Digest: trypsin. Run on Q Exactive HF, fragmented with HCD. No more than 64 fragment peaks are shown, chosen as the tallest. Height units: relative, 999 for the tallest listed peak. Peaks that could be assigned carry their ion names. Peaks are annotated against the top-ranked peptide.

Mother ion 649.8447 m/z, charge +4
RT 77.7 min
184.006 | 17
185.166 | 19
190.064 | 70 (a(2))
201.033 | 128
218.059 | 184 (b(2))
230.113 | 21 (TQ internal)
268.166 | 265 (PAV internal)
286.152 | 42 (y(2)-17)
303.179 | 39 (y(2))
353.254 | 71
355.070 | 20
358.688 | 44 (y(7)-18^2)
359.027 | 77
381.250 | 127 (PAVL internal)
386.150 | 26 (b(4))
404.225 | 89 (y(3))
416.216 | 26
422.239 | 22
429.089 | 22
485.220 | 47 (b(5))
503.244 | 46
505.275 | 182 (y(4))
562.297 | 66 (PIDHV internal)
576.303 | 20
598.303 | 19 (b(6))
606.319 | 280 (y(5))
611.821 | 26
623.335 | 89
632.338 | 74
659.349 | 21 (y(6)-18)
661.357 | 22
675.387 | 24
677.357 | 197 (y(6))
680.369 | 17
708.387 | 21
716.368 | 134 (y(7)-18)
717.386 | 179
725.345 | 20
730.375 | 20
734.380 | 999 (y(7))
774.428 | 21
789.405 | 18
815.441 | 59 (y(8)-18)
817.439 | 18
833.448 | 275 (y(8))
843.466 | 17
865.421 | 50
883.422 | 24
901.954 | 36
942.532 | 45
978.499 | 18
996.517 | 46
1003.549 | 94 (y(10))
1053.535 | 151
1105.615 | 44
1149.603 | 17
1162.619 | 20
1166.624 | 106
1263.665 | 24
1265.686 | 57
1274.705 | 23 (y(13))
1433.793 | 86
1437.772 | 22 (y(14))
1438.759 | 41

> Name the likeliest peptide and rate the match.
GC[Carbamidomethyl]PAVLPIDHVYGTLGIVGATTTQR [99%]

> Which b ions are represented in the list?
b2, b4, b5 and b6.

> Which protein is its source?
Periostin (POSTN, Q15063), residues 91 to 115.

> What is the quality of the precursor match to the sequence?
m/z calculated: 649.8443. Resulting error: +0.7 ppm.